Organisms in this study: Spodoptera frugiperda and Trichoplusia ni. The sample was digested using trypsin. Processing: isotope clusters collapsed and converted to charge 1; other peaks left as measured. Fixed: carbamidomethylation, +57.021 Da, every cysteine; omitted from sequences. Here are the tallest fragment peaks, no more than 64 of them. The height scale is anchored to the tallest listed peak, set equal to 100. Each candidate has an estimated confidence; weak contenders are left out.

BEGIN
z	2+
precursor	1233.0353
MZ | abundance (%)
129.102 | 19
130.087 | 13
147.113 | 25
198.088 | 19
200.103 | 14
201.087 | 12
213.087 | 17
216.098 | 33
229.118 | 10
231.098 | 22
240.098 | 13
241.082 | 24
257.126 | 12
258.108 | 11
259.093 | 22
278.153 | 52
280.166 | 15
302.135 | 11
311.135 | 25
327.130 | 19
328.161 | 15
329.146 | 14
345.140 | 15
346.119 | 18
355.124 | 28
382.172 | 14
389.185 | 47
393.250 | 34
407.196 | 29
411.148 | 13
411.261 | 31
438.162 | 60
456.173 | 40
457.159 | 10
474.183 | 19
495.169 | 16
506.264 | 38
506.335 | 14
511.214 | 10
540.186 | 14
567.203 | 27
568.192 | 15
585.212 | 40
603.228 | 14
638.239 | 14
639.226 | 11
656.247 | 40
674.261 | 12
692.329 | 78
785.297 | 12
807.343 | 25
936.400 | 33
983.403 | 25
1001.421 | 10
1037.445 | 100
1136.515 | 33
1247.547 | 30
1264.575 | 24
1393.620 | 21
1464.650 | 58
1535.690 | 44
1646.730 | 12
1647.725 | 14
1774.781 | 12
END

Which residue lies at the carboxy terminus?
The residue is lysine (K).

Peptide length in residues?
The peptide is 22 residues long.

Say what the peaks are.
129.102	y1-H2O
130.087	y1-NH3
147.113	y1
198.088	internal NT-H2O
200.103	internal AQ
201.087	internal EA
216.098	internal NT
229.118	internal EV
231.098	a2
240.098	internal EQ-H2O
241.082	b2-H2O
257.126	internal QQ
258.108	internal EQ
259.093	b2
278.153	y2
302.135	internal TEA
311.135	internal EAQ-H2O
328.161	internal AQQ
329.146	internal EAQ
345.140	a3
355.124	b3-H2O
389.185	y3-H2O
407.196	y3
456.173	b4-H2O
457.159	b4-NH3
474.183	b4
506.264	y4
585.212	b5-H2O
603.228	b5
656.247	b6-H2O
674.261	b6
692.329	y6
785.297	b7-NH3
936.400	y8
983.403	b9-H2O
1001.421	b9
1037.445	y9
1136.515	y10
1247.547	y11-NH3
1264.575	y11
1393.620	y12
1464.650	y13
1535.690	y14
1646.730	y15-NH3
1647.725	y15-NH3 isotope
1774.781	y16-NH3

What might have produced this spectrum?
EENTEAQQAAEQVTEN[+0.9840]GEVEMK
Confidence: confident

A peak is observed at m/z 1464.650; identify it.
The identity of the m/z 1464.650 peak is y13: the last 13 residues (AEQVTENGEVEMK), charge 1+.

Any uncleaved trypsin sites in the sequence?
There are none.

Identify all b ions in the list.
b2, b4, b5, b6 and b9.